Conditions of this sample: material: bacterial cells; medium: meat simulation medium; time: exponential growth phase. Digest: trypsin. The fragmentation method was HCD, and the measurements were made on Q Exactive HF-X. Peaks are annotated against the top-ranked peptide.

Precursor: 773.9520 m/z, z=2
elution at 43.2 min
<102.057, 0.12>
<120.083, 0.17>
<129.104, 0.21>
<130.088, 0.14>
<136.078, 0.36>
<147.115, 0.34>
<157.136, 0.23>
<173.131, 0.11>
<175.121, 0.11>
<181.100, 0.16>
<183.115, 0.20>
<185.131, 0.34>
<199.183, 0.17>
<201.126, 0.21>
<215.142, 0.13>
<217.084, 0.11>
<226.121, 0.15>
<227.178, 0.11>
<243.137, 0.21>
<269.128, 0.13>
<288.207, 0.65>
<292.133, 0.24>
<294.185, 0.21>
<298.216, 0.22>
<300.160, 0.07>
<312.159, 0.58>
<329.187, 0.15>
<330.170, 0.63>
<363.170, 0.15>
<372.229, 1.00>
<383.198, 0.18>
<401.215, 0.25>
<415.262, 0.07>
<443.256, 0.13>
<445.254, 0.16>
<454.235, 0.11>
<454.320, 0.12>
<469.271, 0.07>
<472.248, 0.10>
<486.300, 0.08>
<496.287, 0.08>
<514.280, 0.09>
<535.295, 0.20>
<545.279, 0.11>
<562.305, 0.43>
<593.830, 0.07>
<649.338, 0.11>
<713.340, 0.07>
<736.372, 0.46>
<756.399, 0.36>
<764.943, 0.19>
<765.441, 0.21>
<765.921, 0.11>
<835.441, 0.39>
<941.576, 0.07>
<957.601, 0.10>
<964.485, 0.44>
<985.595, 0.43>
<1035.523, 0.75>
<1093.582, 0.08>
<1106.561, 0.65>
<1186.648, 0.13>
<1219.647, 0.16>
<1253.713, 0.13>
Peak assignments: y1 at 147.12, y2 at 294.19, y5 at 562.31, y10 at 1093.58, b2 at 227.18, b3 at 298.22, b4 at 454.32, b9 at 985.60, b12 at 1253.71, y1-H2O at 129.10, y1-NH3 at 130.09, y5-NH3 at 545.28, a2 at 199.18, a9 at 957.60, prec-H2O++ at 764.94, prec-NH3++ at 765.44, int. PGN at 269.13, immonium F at 120.08, immonium Y at 136.08
Top hit: IIARPYLGTPGNFK
Confidence in the match: good
Modified residues: none; Molecular formula: C73H115N19O18; Calculated mass: 1545.8667 Da; Precursor error: +14.7 ppm; Cleavages seen: 6 of 13; Order taken from the database: P5-T9, P10-N12
Another precursor seems to contribute: LSELAAEVSNYPQK, 2+, precursor 774.91. Ions: b2 at 201.13, b3 at 330.17, y3 at 372.23, b4 at 443.26, y4 at 535.30, y5 at 649.34, y6 at 736.37, y7 at 835.44, y8 at 964.49, y9 at 1035.52, y10 at 1106.56, y11 at 1219.65